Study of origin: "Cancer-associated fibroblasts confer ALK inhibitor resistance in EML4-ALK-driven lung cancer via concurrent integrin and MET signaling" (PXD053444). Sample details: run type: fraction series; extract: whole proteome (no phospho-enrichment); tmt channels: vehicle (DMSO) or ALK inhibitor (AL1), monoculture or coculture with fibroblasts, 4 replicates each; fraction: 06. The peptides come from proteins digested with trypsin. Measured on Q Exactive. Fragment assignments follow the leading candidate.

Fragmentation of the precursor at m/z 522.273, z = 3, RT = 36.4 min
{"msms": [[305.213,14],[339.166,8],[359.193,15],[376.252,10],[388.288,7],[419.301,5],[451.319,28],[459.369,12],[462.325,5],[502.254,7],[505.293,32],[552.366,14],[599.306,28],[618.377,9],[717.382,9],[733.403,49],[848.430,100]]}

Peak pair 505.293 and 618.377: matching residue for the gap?
Subtraction gives 113.084, which matches the residue mass of leucine or isoleucine (L/I) (113.084).

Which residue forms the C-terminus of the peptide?
R, that is, arginine.

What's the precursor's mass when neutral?
1563.797 Da; that is (m/z − 1.00728) times 3.

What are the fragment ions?
y6+ 717.382; y6++ 359.193; b1+ 376.252; b2+ 505.293; b3+ 618.377; b4+ 733.403; b5+ 848.430; y4-NH3+ 502.254; y5-NH3+ 599.306; cleaved tag 305.213

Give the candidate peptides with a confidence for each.
#1 (tmtpro)-AELDDTPMRGR - 99%

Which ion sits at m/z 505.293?
m/z 505.293 is due to b2+, that is, the first 2 residues (AE), charge 1+.

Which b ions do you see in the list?
b1, b2, b3, b4 and b5.